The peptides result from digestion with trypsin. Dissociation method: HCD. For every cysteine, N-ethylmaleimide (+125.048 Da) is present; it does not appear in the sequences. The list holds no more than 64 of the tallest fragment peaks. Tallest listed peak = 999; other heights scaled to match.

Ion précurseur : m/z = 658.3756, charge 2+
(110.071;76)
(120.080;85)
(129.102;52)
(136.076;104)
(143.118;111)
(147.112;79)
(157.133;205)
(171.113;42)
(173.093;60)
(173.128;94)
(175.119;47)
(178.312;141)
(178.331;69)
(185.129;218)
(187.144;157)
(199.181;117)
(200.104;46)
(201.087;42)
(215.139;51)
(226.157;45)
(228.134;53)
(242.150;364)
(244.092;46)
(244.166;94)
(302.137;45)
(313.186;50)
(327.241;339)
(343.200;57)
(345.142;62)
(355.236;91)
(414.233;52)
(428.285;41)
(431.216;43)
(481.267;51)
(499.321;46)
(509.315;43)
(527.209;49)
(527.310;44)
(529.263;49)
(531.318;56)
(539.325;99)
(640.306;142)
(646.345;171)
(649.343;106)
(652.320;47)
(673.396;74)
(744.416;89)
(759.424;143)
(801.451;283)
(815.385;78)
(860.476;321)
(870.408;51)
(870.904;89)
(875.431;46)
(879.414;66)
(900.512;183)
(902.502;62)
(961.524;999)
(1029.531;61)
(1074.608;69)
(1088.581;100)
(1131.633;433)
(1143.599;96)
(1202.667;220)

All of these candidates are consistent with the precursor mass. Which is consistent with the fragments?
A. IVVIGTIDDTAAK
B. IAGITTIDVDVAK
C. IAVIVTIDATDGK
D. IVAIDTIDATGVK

(B)
For the b and y ions, the match counts are 2 for A, 13 for B, 4 for C and 2 for D.

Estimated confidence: 99%
Matched peaks: y9 at 961.524, y11 at 1131.633, b3 at 242.150, a4 at 327.241, y8 at 860.476, y12 at 1202.667, b2 at 185.129, a2 at 157.133, y6 at 646.345, internal IT-CO at 187.144, y7 at 759.424, internal GI-CO at 143.118, b6-H2O at 539.325, b4 at 355.236, y1 at 147.112, y10 at 1074.608, internal AGIT at 343.200, y5 at 531.318, y4-H2O at 414.233, y1-H2O at 129.102, internal IT at 215.139, y9^2 at 481.267, internal TTID at 431.216, internal GI at 171.113